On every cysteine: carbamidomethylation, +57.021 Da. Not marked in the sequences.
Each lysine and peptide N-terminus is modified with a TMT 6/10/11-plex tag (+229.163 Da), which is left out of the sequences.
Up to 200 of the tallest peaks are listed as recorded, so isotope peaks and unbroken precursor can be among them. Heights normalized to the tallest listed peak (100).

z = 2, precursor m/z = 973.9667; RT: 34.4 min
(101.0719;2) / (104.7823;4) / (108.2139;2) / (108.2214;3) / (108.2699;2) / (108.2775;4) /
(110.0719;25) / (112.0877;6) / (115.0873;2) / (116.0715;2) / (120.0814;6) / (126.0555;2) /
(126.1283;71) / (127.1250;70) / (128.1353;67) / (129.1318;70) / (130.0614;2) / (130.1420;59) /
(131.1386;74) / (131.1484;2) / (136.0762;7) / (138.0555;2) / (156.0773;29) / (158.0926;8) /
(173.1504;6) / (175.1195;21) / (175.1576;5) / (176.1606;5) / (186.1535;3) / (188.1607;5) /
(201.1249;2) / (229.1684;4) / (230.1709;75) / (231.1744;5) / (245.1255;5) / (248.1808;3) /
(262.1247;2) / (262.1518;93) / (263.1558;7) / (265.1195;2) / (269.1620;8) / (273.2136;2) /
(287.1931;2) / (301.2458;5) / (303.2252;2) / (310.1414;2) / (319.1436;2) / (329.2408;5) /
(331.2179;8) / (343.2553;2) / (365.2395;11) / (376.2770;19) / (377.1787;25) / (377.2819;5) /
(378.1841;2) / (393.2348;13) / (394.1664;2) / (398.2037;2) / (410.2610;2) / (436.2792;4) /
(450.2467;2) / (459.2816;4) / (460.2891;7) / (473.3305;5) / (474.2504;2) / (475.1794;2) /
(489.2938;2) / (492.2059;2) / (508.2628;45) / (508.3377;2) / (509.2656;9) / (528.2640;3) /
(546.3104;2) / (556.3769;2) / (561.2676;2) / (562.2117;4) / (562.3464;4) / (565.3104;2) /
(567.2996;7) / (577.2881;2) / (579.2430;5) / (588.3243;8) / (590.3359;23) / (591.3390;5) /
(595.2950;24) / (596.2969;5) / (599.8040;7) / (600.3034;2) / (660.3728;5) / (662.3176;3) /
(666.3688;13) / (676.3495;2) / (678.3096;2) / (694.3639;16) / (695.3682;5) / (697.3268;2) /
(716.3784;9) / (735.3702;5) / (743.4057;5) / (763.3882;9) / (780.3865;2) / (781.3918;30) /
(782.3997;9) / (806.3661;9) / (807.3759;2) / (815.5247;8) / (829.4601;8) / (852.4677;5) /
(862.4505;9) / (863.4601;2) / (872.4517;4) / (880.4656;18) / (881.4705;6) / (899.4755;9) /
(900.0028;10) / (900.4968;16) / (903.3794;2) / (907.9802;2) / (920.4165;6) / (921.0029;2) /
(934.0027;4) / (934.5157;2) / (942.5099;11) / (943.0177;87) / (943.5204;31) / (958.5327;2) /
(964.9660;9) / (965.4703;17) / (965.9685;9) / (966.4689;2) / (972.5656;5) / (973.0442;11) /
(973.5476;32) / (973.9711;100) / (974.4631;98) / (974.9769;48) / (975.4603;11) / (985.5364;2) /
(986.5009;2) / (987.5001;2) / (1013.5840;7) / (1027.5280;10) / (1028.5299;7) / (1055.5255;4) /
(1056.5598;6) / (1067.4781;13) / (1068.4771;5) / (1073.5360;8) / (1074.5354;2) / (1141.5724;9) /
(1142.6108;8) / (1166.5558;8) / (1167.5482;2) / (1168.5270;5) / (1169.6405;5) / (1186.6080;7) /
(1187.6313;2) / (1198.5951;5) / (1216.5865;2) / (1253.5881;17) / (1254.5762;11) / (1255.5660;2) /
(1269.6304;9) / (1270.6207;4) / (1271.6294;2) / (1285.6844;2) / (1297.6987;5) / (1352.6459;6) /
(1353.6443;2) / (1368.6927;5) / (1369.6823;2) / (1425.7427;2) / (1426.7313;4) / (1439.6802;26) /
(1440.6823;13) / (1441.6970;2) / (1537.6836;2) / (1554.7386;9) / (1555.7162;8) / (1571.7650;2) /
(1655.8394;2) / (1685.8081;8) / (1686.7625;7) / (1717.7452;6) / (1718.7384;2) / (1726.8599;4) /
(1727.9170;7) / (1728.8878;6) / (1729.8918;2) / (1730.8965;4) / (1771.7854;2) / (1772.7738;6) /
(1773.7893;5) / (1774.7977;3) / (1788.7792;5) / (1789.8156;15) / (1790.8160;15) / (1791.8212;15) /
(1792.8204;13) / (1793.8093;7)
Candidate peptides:
1. YDSVSVFNGAVSDDSR	high, 99%
Mods: only the fixed ones | Theoretical neutral mass: 1945.9220 Da | Precursor mass error: -1.6 ppm | Intensity explained: 57% | Bonds covered: 15 of 15 | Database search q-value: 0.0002 | Protein's organism: Homo sapiens | Measured neutral mass: 1945.919 Da | Residues whose order the peaks leave open: none
Identified fragments: {"112.0877": "immonium R-NH3", "120.0814": "immonium F", "126.1283": "tag reporter", "127.1250": "tag reporter", "128.1353": "tag reporter", "129.1318": "tag reporter", "130.1420": "tag reporter", "131.1386": "tag reporter", "131.1484": "tag reporter", "136.0762": "immonium Y", "158.0926": "y1-NH3", "175.1195": "y1", "230.1709": "tag ion", "231.1744": "tag ion M+1", "245.1255": "y2-NH3", "262.1518": "y2", "263.1558": "y2 M+1", "319.1436": "int FNG", "365.2395": "a1", "377.1787": "y3", "378.1841": "y3 M+1", "393.2348": "b1", "475.1794": "y4-NH3", "492.2059": "y4", "508.2628": "b2", "509.2656": "b2 M+1", "562.2117": "y5-NH3", "567.2996": "a3", "577.2881": "b3-H2O", "579.2430": "y5", "595.2950": "b3", "596.2969": "b3 M+1", "666.3688": "a4", "676.3495": "b4-H2O", "678.3096": "y6", "694.3639": "b4", "695.3682": "b4 M+1", "763.3882": "b5-H2O", "781.3918": "b5", "782.3997": "b5 M+1", "806.3661": "y8", "807.3759": "y8 M+1", "852.4677": "a6", "862.4505": "b6-H2O", "863.4601": "b6-H2O M+1", "880.4656": "b6", "881.4705": "b6 M+1", "903.3794": "y9-NH3", "920.4165": "y9", "964.9660": "precursor-H2O 2+", "965.4703": "precursor-H2O 2+ M+1", "965.9685": "precursor-H2O 2+ M+2", "966.4689": "precursor-H2O 2+ M+3", "973.9711": "precursor 2+", "1027.5280": "b7", "1028.5299": "b7 M+1", "1067.4781": "y10", "1068.4771": "y10 M+1", "1141.5724": "b8", "1166.5558": "y11", "1198.5951": "b9", "1253.5881": "y12", "1269.6304": "b10", "1352.6459": "y13", "1353.6443": "y13 M+1", "1368.6927": "b11", "1439.6802": "y14", "1440.6823": "y14 M+1", "1441.6970": "y14 M+2", "1537.6836": "y15-NH3", "1685.8081": "b14"}

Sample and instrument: Material from Homo sapiens was analysed. Sample conditions: run type: fraction series; material: synovial tissue; mixed groups: rheumatoid arthritis pools and osteoarthritis pools; extract: high pH reversed-phase peptide fraction. Proteins were cut into peptides with trypsin. MS2 spectra: HCD, acquired on Q Exactive.